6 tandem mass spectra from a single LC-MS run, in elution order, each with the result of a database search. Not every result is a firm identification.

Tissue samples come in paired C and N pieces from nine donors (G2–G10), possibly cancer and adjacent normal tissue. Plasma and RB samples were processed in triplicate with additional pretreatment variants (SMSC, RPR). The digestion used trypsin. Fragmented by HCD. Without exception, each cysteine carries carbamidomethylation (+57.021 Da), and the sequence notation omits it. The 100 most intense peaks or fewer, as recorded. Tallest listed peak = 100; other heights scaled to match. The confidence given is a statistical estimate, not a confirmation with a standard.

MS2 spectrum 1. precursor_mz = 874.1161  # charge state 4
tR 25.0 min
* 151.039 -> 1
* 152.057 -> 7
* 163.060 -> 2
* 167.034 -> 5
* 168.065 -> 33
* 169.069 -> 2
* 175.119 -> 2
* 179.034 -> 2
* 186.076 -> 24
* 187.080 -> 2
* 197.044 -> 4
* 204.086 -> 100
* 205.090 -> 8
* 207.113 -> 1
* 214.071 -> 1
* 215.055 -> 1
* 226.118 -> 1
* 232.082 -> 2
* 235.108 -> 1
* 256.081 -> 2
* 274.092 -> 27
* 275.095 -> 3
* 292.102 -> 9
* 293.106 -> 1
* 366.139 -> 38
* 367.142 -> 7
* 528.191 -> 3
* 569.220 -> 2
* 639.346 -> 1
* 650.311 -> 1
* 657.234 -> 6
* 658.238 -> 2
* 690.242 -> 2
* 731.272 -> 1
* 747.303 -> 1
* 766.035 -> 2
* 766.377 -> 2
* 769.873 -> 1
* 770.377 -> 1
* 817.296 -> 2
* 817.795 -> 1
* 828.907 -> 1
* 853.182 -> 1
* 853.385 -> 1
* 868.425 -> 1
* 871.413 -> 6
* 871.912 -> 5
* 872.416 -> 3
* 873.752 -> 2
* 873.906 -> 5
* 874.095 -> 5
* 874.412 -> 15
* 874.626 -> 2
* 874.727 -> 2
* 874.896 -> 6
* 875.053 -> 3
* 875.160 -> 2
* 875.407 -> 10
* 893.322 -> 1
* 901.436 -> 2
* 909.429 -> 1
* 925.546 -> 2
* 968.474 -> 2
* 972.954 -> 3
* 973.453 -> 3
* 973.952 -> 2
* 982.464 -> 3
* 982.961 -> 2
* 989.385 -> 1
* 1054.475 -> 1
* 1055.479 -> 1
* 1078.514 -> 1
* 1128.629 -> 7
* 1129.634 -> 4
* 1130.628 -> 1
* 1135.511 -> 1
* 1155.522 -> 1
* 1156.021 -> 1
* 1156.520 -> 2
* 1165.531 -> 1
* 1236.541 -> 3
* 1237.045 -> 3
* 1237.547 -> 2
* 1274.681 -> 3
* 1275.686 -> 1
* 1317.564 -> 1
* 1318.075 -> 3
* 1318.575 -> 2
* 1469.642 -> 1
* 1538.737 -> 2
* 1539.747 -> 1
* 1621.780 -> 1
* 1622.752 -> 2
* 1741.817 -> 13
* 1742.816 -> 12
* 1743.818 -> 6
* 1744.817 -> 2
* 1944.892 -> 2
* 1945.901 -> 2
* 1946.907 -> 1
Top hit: unidentified

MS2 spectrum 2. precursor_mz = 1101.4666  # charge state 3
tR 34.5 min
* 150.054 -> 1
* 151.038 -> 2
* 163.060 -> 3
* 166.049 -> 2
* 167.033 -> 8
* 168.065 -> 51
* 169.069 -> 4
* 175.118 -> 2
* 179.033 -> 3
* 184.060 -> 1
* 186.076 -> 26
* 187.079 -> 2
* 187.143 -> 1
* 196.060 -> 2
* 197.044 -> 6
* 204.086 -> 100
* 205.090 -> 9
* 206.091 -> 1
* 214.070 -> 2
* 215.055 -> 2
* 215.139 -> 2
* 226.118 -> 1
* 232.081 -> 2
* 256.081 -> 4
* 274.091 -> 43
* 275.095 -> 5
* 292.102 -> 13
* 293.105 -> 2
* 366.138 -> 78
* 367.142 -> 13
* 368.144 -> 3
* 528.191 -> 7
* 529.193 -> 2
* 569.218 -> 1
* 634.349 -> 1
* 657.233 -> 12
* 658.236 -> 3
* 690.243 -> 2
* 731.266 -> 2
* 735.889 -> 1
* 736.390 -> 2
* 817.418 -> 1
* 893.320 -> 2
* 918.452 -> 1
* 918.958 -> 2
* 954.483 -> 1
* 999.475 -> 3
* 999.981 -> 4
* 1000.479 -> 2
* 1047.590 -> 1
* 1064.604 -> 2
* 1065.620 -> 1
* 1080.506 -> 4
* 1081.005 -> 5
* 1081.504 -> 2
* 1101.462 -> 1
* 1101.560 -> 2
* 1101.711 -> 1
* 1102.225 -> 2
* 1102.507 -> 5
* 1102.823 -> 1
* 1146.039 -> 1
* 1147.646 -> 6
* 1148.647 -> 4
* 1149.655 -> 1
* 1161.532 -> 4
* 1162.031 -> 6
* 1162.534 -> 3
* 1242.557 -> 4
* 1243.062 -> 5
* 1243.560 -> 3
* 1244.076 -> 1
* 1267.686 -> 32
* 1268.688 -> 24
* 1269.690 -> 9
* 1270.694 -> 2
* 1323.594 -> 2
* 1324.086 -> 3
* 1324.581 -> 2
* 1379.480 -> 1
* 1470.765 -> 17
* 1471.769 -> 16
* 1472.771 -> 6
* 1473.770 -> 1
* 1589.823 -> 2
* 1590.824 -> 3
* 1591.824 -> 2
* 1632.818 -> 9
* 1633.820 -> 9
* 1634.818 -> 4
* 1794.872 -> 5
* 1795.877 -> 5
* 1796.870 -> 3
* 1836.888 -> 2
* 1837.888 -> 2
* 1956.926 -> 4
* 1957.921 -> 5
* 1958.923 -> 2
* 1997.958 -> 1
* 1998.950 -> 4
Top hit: TLTLFN(+2237.78)VTR - 0.90
Modifications: an N-glycan of composition HexNAc4Hex7NeuAc1 on N6
Precursor mass error: -2.2 ppm
Marked peaks: HexNAc-2H2O at 168.065; HexNAc-2H2O+i at 169.069; y1 at 175.118; HexNAc-H2O at 186.076; HexNAc-H2O+i at 187.079; a2 at 187.143; HexNAc at 204.086; HexNAc+i at 205.090; HexNAc+2i at 206.091; b2 at 215.139; NeuAc-H2O at 274.091; NeuAc-H2O+i at 275.095; NeuAc at 292.102; NeuAc+i at 293.105; HexHexNAc at 366.138; HexHexNAc+i at 367.142; HexHexNAc+2i at 368.144; Hex2HexNAc at 528.191; Hex2HexNAc+i at 529.193; Y1(2+) at 634.349; HexHexNAcNeuAc at 657.233; HexHexNAcNeuAc+i at 658.236; Y2(2+) at 735.889; Y2(2+)+i at 736.390; Y0 at 1064.604; precursor(3+) at 1101.462; Y1 at 1267.686; Y1+i at 1268.688; Y1+2i at 1269.690; Y1+3i at 1270.694; Y2 at 1470.765; Y2+i at 1471.769; Y2+2i at 1472.771; Y2+3i at 1473.770; Y3 at 1632.818; Y3+i at 1633.820; Y3+2i at 1634.818; Y4 at 1794.872; Y4+i at 1795.877; Y4+2i at 1796.870; Y5 at 1956.926; Y5+i at 1957.921; Y5+2i at 1958.923

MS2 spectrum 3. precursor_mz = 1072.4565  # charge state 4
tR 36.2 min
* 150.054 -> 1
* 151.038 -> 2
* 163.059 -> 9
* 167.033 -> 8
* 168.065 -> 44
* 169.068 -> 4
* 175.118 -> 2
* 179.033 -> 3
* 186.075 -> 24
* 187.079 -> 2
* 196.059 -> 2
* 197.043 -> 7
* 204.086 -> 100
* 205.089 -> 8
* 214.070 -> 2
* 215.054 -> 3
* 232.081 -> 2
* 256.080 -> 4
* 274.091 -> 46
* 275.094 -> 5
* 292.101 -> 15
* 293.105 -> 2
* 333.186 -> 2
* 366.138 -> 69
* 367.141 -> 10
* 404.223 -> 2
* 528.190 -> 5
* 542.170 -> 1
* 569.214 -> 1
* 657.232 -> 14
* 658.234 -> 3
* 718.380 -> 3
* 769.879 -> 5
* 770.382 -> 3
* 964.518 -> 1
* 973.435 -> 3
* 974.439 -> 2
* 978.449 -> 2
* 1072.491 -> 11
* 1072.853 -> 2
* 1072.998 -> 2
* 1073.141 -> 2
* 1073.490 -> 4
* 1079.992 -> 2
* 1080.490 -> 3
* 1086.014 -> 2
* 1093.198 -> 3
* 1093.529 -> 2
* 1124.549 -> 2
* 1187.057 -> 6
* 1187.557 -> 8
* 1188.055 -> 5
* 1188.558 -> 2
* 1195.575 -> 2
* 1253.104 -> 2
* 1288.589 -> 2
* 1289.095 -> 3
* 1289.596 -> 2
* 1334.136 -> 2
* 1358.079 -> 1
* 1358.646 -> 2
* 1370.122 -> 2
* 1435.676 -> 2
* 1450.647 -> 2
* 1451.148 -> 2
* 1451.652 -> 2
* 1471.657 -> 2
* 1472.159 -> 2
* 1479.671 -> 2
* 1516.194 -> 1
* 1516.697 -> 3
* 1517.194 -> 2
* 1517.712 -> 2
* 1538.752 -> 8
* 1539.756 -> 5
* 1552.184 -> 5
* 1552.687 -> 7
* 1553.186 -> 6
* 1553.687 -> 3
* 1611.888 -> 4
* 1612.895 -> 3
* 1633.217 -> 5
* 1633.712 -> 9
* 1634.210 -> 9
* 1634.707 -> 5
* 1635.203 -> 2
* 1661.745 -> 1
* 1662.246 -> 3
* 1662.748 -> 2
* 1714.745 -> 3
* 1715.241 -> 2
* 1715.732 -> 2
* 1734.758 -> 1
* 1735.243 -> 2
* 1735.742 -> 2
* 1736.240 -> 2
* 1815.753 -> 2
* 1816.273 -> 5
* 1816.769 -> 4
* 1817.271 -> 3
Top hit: ITPNNN(+2116.76)GTYACFVSNLATGR - 0.90
Modifications: an N-glycan of composition HexNAc5Hex5NeuAc1 on N6
Precursor mass error: +3.1 ppm
Marked peaks: HexNAc-2H2O at 168.065; HexNAc-2H2O+i at 169.068; y1 at 175.118; HexNAc-H2O at 186.075; HexNAc-H2O+i at 187.079; HexNAc at 204.086; HexNAc+i at 205.089; NeuAc-H2O at 274.091; NeuAc-H2O+i at 275.094; NeuAc at 292.101; NeuAc+i at 293.105; y3 at 333.186; HexHexNAc at 366.138; HexHexNAc+i at 367.141; y4 at 404.223; Hex2HexNAc at 528.190; HexHexNAcNeuAc at 657.232; HexHexNAcNeuAc+i at 658.234; y7 at 718.380; y9 at 964.518; y18(2+) at 978.449; y10 at 1124.549; Y1(2+) at 1187.057; Y1(2+)+i at 1187.557; Y1(2+)+2i at 1188.055; Y1(2+)+3i at 1188.558; y11 at 1195.575; Y2(2+) at 1288.589; Y2(2+)+i at 1289.095; Y2(2+)+2i at 1289.596; y12 at 1358.646; Y4(2+) at 1450.647; Y4(2+)+i at 1451.148; Y4(2+)+2i at 1451.652

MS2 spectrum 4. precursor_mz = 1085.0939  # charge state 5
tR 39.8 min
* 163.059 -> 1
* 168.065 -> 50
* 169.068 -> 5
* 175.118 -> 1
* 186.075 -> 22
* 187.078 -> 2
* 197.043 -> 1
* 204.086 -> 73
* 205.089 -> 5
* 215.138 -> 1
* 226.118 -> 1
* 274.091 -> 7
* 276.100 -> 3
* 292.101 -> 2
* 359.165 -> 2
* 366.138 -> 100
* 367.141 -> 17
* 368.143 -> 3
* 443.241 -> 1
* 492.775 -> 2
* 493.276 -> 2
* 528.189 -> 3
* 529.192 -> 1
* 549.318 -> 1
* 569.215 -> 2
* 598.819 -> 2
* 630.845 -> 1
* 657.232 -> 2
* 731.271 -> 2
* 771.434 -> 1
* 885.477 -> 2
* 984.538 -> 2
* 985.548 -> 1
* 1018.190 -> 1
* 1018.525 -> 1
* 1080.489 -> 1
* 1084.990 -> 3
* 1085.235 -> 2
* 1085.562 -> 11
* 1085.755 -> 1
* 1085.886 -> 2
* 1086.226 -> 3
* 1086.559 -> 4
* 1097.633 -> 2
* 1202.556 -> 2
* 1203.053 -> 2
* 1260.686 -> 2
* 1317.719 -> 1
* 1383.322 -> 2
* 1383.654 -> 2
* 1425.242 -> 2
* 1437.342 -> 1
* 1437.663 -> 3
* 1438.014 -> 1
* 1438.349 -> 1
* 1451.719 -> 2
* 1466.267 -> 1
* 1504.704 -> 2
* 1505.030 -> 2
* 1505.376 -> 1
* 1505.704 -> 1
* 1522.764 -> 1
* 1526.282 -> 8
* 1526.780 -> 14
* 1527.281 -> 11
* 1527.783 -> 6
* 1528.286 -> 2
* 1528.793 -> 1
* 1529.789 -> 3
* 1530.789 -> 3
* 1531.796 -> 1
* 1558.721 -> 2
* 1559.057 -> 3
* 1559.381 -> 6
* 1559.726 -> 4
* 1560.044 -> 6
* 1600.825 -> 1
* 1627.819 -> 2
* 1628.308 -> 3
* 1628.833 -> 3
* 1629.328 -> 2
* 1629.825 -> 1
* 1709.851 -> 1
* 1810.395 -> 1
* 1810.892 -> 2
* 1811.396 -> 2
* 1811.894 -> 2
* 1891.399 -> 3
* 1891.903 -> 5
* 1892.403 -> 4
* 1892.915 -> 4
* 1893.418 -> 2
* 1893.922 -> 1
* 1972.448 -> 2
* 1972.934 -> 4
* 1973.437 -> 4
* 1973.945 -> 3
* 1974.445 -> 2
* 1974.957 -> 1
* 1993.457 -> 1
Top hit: RSDSVILNVLYGPDAPTISPLNTSYR, glycosylated (about 2571 Da of glycan, composition uncertain), taking the precursor as the M+2 isotope peak - 0.90
Marked peaks: HexNAc-2H2O at 168.065; HexNAc-2H2O+i at 169.068; y1 at 175.118; HexNAc-H2O at 186.075; HexNAc-H2O+i at 187.078; HexNAc at 204.086; HexNAc+i at 205.089; int. TI at 215.138; NeuAc-H2O at 274.091; NeuAc at 292.101; b3 at 359.165; HexHexNAc at 366.138; HexHexNAc+i at 367.141; HexHexNAc+2i at 368.143; b8(2+) at 443.241; b9(2+) at 492.775; b9(2+)+i at 493.276; Hex2HexNAc at 528.189; Hex2HexNAc+i at 529.192; b10(2+) at 549.318; b11(2+) at 630.845; HexHexNAcNeuAc at 657.232; b7 at 771.434; b8 at 885.477; b9 at 984.538; b9+i at 985.548; b10 at 1097.633; b11 at 1260.686; b12 at 1317.719; Y1(2+) at 1526.282; Y1(2+)+i at 1526.780; Y1(2+)+2i at 1527.281; Y1(2+)+3i at 1527.783; b14 at 1529.789; b14+i at 1530.789; b14+2i at 1531.796; Y2(2+) at 1627.819; Y2(2+)+i at 1628.308

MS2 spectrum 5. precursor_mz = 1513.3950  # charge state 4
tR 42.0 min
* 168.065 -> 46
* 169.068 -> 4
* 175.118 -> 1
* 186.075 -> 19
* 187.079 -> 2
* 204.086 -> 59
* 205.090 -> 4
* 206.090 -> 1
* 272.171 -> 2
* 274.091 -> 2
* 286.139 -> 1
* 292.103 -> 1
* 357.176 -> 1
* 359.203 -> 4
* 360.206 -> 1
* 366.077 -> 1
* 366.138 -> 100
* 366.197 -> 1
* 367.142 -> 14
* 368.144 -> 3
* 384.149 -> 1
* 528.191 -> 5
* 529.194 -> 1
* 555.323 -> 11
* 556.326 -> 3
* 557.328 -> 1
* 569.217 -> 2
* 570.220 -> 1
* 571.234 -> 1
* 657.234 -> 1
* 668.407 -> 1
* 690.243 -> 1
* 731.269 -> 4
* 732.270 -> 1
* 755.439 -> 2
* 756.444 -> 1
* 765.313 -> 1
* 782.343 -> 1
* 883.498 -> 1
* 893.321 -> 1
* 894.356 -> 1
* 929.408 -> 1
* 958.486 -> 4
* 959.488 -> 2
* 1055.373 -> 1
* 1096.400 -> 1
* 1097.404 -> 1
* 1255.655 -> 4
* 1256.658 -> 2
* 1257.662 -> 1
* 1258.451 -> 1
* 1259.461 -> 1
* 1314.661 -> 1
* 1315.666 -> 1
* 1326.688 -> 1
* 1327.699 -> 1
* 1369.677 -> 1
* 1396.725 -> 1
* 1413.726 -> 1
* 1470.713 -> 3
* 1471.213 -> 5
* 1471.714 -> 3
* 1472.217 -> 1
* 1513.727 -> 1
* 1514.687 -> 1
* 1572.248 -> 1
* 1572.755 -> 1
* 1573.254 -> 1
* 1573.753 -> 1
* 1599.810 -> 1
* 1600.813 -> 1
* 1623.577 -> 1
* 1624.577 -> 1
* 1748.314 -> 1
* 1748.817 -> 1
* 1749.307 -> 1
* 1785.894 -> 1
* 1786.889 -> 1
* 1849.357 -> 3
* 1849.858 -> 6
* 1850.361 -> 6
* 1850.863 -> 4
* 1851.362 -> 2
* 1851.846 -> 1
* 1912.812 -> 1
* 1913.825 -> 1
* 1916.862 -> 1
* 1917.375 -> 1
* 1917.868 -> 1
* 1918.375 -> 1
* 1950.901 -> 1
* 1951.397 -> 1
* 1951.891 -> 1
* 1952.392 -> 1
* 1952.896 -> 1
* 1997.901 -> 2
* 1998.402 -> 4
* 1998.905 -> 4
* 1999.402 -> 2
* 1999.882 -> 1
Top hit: none found

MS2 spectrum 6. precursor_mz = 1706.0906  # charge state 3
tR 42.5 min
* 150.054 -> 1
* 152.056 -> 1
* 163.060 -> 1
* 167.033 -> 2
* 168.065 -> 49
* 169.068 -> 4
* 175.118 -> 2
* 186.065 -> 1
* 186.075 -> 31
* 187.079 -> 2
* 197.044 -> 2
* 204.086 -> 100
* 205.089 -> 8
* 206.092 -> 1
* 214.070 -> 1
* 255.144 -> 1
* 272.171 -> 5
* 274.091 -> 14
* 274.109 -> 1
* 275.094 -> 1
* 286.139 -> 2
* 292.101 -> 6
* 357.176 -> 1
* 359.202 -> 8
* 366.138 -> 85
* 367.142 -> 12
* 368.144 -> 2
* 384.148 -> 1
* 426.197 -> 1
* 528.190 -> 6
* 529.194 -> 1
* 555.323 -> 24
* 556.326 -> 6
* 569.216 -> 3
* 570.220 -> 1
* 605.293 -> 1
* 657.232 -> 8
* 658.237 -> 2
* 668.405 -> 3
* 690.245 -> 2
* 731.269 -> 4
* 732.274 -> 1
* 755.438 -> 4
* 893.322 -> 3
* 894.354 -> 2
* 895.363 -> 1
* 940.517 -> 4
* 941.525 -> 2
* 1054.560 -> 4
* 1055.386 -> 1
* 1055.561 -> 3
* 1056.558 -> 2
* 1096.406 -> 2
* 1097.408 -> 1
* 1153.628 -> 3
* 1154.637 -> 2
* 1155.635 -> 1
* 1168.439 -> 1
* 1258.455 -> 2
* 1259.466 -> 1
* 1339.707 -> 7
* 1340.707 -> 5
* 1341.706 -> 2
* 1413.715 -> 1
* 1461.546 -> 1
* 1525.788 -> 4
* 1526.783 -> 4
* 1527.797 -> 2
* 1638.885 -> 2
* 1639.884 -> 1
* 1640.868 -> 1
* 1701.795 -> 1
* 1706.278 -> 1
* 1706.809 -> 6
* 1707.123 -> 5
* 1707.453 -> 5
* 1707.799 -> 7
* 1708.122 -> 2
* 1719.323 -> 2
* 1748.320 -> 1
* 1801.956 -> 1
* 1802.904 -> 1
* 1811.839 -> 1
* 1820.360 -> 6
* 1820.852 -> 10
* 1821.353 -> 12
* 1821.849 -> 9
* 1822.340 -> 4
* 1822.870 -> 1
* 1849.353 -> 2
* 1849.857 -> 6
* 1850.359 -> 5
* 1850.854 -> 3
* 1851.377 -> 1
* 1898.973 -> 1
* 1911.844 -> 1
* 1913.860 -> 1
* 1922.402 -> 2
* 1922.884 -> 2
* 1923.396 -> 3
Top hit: no confident match